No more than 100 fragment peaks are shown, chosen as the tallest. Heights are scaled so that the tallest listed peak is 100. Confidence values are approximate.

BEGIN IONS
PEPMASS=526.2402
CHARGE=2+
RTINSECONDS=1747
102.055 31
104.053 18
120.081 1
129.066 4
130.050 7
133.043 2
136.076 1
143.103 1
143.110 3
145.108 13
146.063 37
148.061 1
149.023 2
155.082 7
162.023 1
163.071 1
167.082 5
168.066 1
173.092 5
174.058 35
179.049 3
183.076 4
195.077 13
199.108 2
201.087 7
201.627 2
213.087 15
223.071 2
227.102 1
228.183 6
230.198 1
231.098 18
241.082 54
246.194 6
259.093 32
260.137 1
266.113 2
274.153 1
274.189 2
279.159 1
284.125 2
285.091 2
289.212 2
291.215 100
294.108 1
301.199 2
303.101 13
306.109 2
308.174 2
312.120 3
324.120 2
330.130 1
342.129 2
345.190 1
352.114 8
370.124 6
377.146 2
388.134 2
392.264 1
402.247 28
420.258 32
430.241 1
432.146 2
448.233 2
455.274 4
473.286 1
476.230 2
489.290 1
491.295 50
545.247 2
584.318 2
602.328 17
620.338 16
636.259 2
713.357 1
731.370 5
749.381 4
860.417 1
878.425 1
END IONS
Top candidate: (+42.01)-MEEEEAK(+144.10) (likely); alternatively (+42.01)-MEEEAEK(+144.10) (long shot)
Two adjacent residues could be the other way round.
Neutral mass: 1050.466 Da
Ion assignments for the leading candidate: immonium E at 102.055; immonium M at 104.053; a1 at 146.063; int(EA-CO) at 173.092; b1 at 174.058; int(EA-H2O) at 183.076; int(EA) at 201.087; int(EE-CO) at 231.098; int(EE-H2O) at 241.082; int(EE) at 259.093; y1-NH3 at 274.189; b2-H2O at 285.091; y1 at 291.215; b2 at 303.101; int(EEA-H2O) at 312.120; int(EEA) at 330.130; int(EEE-H2O) at 370.124; int(EEE) at 388.134; b3 at 432.146; y3-H2O at 473.286; y3 at 491.295; y4-H2O at 602.328; y4 at 620.338; y5-H2O at 731.370; y5 at 749.381; y6-H2O at 860.417; y6 at 878.425

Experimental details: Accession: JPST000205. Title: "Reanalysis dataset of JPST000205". The origin of the sample is Homo sapiens. Recorded for this sample: strain: HCT116; material: cells; health: colorectal cancer; itraq mix: metastatic clone (116, 117) vs non-metastatic parent clone (114, 115). The sample was digested using trypsin. Acquisition instrument: LTQ Orbitrap Velos.